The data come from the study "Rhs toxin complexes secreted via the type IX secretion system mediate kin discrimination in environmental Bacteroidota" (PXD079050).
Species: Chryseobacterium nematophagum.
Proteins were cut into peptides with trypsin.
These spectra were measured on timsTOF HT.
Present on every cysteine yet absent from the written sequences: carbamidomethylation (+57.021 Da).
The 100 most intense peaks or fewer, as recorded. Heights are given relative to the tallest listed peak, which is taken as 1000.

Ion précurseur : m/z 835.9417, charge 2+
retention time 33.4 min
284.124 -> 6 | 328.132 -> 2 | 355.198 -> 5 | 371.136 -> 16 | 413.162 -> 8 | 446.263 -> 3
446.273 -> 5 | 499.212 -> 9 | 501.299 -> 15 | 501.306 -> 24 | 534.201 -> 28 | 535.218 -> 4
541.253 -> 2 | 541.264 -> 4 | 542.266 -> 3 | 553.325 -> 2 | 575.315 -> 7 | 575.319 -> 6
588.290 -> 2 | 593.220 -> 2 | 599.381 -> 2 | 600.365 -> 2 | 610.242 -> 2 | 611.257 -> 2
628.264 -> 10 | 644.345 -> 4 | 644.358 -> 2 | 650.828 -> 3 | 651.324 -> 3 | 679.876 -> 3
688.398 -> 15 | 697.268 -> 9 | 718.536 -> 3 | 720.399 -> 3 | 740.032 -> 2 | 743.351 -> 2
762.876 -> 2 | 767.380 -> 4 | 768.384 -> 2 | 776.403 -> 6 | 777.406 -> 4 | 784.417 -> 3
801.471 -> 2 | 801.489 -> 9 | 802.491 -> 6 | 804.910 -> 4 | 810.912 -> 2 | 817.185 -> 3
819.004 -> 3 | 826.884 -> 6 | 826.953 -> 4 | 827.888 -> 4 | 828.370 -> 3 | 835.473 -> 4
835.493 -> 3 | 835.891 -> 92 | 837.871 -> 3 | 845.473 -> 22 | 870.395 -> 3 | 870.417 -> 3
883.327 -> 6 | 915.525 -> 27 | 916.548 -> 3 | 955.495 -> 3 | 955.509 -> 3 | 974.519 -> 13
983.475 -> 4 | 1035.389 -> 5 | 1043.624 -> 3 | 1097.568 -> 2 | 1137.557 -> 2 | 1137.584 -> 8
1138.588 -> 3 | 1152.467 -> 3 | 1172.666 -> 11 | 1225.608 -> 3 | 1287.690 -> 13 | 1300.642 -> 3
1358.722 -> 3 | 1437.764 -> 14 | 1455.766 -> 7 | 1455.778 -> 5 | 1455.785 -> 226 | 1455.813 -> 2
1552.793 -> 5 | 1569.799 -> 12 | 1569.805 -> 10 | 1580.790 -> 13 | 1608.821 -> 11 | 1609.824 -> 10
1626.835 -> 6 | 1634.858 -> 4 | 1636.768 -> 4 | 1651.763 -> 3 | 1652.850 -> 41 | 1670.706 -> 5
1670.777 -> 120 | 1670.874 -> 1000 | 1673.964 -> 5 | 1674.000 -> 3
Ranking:
1. TNPADEKNLIELGTR (prob. 99%)
Modified residues: none
Calculated mass: 1669.8635 Da
Error: +3.2 ppm
Cleavages seen: 11 of 14
Neutral mass: 1669.869 Da
Stretches of unproven order: L12-R15
What each peak is:
* 284.124 = int(PAD)
* 446.273 = y4+
* 499.212 = b5+
* 541.264 = int(PADEK)
* 575.315 = y5+
* 610.242 = b6-H2O+
* 628.264 = b6+
* 644.345 = y11++
* 679.876 = y12++
* 688.398 = y6+
* 776.403 = y14-H2O++
* 801.489 = y7+
* 802.491 = y7+ M+1
* 870.395 = b8+
* 915.525 = y8+
* 983.475 = b9+
* 1043.624 = y9+
* 1172.666 = y10+
* 1225.608 = b11+
* 1287.690 = y11+
* 1358.722 = y12+
* 1437.764 = y13-H2O+
* 1455.785 = y13+
* 1552.793 = y14-NH3+
* 1569.799 = y14+
* 1670.874 = p+